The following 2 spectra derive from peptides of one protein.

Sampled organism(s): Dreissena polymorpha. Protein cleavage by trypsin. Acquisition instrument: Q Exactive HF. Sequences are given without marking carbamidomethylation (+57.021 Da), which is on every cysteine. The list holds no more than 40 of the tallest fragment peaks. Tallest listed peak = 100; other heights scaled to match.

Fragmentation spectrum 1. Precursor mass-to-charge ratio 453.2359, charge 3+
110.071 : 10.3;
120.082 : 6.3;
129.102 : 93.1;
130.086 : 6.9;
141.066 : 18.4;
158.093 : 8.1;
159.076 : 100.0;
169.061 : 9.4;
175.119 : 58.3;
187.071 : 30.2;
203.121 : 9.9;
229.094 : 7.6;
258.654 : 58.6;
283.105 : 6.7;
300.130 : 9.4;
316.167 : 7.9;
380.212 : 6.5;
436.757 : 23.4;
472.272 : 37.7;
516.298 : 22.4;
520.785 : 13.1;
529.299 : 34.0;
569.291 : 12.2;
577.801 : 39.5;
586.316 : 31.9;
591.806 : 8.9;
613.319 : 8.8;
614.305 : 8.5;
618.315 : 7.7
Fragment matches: 175.119 y(1) +R, 516.298 y(4) +ANR, 258.654 y(4)²⁺, 316.167 y(5)²⁺ +D, 380.212 y(6)²⁺ +K, 436.757 y(7)²⁺ +L, 472.272 y(8)²⁺ +A, 529.299 y(9)²⁺ +N, 586.316 y(10)²⁺ +N, 187.071 b(2) +DA, 158.093 y(1)-NH3, 613.319 y(5)-H2O, 614.305 y(5)-NH3, 520.785 y(9)-NH3²⁺, 577.801 y(10)-NH3²⁺, 169.061 b(2)-H2O, 283.105 b(3)-H2O, 159.076 a(2), 229.094 int. NN, 300.130 int. ANN
Proposed peptide: DANNALKDANRR
Match probability: 0.99
Not ruled out: none found

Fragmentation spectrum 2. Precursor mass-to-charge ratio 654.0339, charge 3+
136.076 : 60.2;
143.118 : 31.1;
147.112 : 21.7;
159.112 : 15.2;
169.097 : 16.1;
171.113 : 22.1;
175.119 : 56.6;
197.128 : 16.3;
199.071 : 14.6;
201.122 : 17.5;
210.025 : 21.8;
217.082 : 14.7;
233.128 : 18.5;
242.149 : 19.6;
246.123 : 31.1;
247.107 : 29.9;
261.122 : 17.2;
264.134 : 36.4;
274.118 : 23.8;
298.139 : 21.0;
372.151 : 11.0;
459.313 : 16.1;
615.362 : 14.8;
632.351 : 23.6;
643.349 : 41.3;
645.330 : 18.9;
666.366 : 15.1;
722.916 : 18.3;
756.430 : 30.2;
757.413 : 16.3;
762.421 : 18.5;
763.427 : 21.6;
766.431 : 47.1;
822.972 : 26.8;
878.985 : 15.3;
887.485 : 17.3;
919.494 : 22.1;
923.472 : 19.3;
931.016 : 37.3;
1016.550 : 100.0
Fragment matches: 175.119 y(1) +R, 459.313 y(3) +KR, 666.366 y(11)²⁺, 722.916 y(12)²⁺ +I, 766.431 y(13)²⁺ +S, 822.972 y(14)²⁺ +L, 887.485 y(15)²⁺ +E, 931.016 y(16)²⁺ +S, 757.413 b(7), 878.985 y(15)-NH3²⁺, 169.097 b(2)-H2O, 298.139 b(3)-H2O, 159.112 a(2)
Proposed peptide: VSELSIQITSITNDKRR
Match probability: 0.99
Not ruled out: none found

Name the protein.
Paramyosin (DPMN_112278, A0A9D4QQI0).

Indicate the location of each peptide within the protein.
DANNALKDANRR (433-444), VSELSIQITSITNDKRR (636-652).

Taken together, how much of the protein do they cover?
Coverage = 29/868 residues = 3%.